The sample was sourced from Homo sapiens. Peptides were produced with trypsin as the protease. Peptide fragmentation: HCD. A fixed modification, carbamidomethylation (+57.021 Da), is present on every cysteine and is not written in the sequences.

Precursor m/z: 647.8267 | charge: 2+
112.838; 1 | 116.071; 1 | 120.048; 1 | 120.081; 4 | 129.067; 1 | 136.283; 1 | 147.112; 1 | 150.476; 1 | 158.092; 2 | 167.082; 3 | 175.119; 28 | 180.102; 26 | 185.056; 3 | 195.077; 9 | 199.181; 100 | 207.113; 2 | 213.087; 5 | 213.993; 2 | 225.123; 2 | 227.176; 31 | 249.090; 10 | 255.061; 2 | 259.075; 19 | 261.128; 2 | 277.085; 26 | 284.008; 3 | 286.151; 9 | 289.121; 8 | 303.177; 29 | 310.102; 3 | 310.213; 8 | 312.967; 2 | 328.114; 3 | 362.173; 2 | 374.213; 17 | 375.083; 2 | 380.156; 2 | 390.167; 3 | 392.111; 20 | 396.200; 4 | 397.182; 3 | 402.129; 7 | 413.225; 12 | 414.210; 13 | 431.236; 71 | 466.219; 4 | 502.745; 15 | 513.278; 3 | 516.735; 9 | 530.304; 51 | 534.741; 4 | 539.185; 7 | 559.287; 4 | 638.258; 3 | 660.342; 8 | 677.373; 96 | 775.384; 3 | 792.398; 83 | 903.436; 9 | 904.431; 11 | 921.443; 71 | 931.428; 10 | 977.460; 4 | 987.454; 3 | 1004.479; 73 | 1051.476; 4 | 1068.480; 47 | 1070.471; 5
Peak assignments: 175.119 [y(1)]; 303.177 [y(2)]; 431.236 [y(3)]; 530.304 [y(4)]; 677.373 [y(5)]; 792.398 [y(6)]; 921.443 [y(7)]; 1068.480 [y(8)]; 534.741 [y(8)++]; 227.176 [b(2)]; 374.213 [b(3)]; 158.092 [y(1)-NH3]; 286.151 [y(2)-NH3]; 413.225 [y(3)-H2O]; 414.210 [y(3)-NH3]; 513.278 [y(4)-NH3]; 660.342 [y(5)-NH3]; 903.436 [y(7)-H2O]; 1004.479 [y(8)-CH4SO]; 502.745 [y(8)-CH4SO++]; 310.213 [b(3)-CH4SO]; 199.181 [a(2)]; 249.090 [int. M(+15.99)E-CO]; 259.075 [int. M(+15.99)E-H2O]; 261.128 [int. IM(+15.99)]; 277.085 [int. M(+15.99)E]; 362.173 [int. DFV]; 390.167 [int. IM(+15.99)E]; 392.111 [int. M(+15.99)ED]; 120.081 [Imm-F]
Best candidate: LIM(+15.99)EDFVQQR
Estimated confidence: 99%
Modifications: oxidation on M3
Molecular formula: C56H91N15O18S
Precursor mass error: +0.1 ppm
Protein match: Melanoma-associated antigen F1 (MAGEF1, Q9HAY2)
Precursor neutral mass: 1293.639 Da